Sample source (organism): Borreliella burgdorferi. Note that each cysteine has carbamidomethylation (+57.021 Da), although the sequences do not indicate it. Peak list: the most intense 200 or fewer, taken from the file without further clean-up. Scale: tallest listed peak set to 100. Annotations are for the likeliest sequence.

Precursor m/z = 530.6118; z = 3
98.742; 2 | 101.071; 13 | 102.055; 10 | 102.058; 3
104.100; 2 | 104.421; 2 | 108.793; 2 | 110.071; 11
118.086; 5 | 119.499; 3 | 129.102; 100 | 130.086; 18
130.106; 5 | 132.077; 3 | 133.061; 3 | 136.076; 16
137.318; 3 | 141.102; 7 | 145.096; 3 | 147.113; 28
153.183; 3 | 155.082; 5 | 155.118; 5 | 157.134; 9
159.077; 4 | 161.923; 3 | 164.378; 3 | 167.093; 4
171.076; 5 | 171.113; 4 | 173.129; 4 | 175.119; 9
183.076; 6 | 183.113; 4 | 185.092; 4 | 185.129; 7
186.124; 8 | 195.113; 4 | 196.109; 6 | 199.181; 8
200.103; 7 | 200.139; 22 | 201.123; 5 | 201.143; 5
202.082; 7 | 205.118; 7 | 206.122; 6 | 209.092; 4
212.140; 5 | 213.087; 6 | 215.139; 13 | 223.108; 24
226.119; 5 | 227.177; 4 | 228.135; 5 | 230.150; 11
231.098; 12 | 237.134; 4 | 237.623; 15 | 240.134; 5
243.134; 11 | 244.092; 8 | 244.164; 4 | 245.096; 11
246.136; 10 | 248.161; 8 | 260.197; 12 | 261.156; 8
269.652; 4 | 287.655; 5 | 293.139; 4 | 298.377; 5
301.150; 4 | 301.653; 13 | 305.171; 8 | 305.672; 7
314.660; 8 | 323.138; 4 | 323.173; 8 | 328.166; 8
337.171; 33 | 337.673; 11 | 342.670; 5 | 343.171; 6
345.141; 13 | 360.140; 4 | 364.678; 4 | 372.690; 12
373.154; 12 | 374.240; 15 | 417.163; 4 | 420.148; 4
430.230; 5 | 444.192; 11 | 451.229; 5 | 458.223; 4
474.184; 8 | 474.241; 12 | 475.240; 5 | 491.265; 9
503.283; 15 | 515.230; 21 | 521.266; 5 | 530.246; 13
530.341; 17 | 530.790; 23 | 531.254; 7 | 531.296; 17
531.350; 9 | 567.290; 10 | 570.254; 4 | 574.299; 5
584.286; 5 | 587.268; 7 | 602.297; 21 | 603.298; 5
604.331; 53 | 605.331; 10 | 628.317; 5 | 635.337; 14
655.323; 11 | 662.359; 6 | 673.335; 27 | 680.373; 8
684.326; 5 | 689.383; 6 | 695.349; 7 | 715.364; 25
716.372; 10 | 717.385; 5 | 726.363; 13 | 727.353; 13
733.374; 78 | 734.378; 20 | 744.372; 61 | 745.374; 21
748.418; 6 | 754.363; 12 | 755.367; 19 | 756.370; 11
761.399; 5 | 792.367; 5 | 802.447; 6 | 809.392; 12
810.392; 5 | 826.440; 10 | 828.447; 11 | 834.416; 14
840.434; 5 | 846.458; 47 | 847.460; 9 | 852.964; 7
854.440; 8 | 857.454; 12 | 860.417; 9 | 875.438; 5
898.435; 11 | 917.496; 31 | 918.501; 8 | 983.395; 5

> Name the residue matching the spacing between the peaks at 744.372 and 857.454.
gap=113.082; residue=leucine or isoleucine (L/I); residue mass=113.084

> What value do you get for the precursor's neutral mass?
Computed: 1588.814 Da. Method: (m/z − 1.00728) × 3.

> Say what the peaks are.
129.102 (y1-H2O) | 733.374 (y6) | 744.372 (b7) | 604.331 (y5) | 846.458 (y7) | 337.171 (b6++) | 917.496 (y8) | 147.113 (y1) | 673.335 (b6) | 715.364 (y6-H2O) | 200.139 (NI-CO internal) | 515.230 (PM(ox)QAA internal) | 602.297 (b5) | 745.374 (b7 isotope) | 734.378 (y6 isotope) | 130.086 (y1-NH3) | 237.623 (b4++) | 374.240 (y3) | 503.283 (y4) | 301.653 (b5++) | 726.363 (b7-H2O) | 101.071 (imm. Q) | 215.139 (IE-CO internal) | 345.141 (TEN internal) | 474.241 (b4) | 372.690 (b7++) | 231.098 (ET internal) | 373.154 (PM(ox)Q internal) | 857.454 (b8) | 260.197 (y2) | 230.150 (b2) | 337.673 (b6++ isotope) | 245.096 (PM(ox) internal) | 444.192 (PM(ox)QA internal) | 243.134 (IE internal) | 828.447 (y7-H2O) | 655.323 (b6-H2O) | 102.055 (imm. E) | 716.372 (a7) | 605.331 (y5 isotope) | 847.460 (y7 isotope) | 157.134 (AI-CO internal) | 328.166 (b6-H2O++) | 918.501 (y8 isotope) | 474.184 (ETEN internal) | 680.373 (b7-CH4SO) | 244.092 (EN internal) | 185.129 (AI internal) | 200.103 (QA internal) | 213.087 (ET-H2O internal) | 228.135 (NI internal) | 130.106 (y1-H2O isotope) | 212.140 (b2-H2O) | 603.298 (b5 isotope) | 840.434 (b8-NH3) | 628.317 (PM(ox)QAAI internal) | 717.385 (a7 isotope) | 584.286 (b5-H2O) | 574.299 (a5) | 475.240 (b4 isotope) | 201.143 (NI-CO internal isotope) | 293.139 (b5-NH3++) | 360.140 (ETE internal) | 458.223 (TENI internal)

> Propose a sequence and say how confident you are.
#1 KTPM(ox)QAAIETENIK | 0.99

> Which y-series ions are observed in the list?
y1, y2, y3, y4, y5, y6, y7 and y8.